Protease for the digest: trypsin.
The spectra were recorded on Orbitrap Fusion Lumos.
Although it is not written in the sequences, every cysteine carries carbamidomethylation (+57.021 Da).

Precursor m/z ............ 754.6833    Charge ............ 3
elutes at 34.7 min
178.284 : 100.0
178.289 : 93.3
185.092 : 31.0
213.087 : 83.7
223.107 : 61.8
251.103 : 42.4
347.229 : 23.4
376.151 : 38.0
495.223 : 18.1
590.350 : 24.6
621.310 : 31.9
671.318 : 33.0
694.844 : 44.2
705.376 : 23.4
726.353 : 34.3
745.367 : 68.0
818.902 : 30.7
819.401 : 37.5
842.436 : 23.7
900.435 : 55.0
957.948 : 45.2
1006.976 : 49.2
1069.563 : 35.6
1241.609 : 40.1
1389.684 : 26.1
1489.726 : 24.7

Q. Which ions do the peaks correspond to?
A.
* 347.229 = y3 +TVK
* 590.350 = y5 +KD
* 705.376 = y6 +D
* 842.436 = y7 +H
* 1069.563 = y9 +VQ
* 1241.609 = y11 +GD
* 621.310 = y11 2+
* 694.844 = y12 2+ +F
* 1489.726 = y13 +T
* 745.367 = y13 2+
* 818.902 = y14 2+ +F
* 900.435 = y15 2+ +Y
* 957.948 = y16 2+ +D
* 671.318 = y17 3+ +P
* 251.103 = b2 +YS
* 223.107 = a2
* 185.092 = internal SP
* 213.087 = internal PD
* 376.151 = internal PDY
* 819.401 = y14 2+ isotope

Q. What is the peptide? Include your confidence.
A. YSPDYFTFGDVQHDKDTVK
Probability correct: 99%